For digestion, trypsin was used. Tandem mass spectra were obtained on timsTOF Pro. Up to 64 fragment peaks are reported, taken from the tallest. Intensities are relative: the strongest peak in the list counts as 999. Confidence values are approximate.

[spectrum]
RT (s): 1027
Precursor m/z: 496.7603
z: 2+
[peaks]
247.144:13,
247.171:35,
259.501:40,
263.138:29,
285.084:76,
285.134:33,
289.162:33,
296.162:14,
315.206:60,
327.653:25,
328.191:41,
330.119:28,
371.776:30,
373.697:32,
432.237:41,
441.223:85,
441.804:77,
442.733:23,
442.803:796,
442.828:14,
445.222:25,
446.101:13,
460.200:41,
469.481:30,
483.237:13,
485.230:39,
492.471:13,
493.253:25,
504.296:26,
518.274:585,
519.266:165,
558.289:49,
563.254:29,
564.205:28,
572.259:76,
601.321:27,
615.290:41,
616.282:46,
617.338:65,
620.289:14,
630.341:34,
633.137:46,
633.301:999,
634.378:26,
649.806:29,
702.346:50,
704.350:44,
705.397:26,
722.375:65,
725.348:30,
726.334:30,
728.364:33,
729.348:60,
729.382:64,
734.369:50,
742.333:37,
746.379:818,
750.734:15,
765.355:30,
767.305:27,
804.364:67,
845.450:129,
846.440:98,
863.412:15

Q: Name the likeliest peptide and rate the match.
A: FVIDTQNR
Confidence: 0.99

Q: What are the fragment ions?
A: 633.301 [y5+]; 746.379 [y6+]; 518.274 [y4+]; 845.450 [y7+]; 729.348 [y6-NH3+]; 558.289 [b5-H2O+]; 704.350 [b6+]; 615.290 [y5-H2O+]; 289.162 [y2+]; 728.364 [y6-H2O+]; 373.697 [y6++]; 247.144 [b2+]

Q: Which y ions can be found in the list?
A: y2, y4, y5, y6 and y7.

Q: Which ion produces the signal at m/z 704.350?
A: Peak at m/z 704.350, assigned b6+: the first 6 residues (FVIDTQ), charge 1+.